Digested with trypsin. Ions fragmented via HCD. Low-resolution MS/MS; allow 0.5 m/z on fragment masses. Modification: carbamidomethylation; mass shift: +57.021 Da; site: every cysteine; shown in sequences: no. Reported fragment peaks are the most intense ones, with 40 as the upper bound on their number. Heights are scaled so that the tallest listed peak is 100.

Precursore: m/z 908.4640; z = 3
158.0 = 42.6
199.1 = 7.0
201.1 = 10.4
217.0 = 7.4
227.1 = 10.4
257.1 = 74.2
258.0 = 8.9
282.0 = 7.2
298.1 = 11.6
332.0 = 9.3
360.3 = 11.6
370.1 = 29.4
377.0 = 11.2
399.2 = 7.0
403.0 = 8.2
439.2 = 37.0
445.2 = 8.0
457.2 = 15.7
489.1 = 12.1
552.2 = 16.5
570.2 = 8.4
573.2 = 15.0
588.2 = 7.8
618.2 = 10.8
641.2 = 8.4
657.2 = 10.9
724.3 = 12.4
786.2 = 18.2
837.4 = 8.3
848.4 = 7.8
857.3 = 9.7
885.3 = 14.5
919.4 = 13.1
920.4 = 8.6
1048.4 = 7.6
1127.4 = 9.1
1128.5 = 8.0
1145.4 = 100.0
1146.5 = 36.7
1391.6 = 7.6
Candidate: [+43.0058]-NVLSIATITFTQFVPEATEEEVNK
P(correct): 90%
Other contenders: n/a
Formula: C121H191N29O42
Monoisotopic mass: 2722.3701 Da
Mass error: +0.0 ppm
Matched intensity: 74%
Backbone bonds with an ion: 14 of 23
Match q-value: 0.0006
Order not shown by the fragments: T7-Q12, F13-V14, T18-E19, V22-K24
Assigned peaks:
ion	m/z
y10	1145.4
b2	257.1
b1	158.0
b4-H2O	439.2
y10 13C	1146.5
b3	370.1
b5-H2O or b10++	552.2
b4	457.2
y10++	573.2
y8	919.4
b7-H2O	724.3
y4	489.1
y3	360.3
y5	618.2
y10-H2O	1127.4
y8 13C	920.4
b5	570.2
b6	641.2
b8-H2O	837.4
y7	848.4
y9	1048.4
y12	1391.6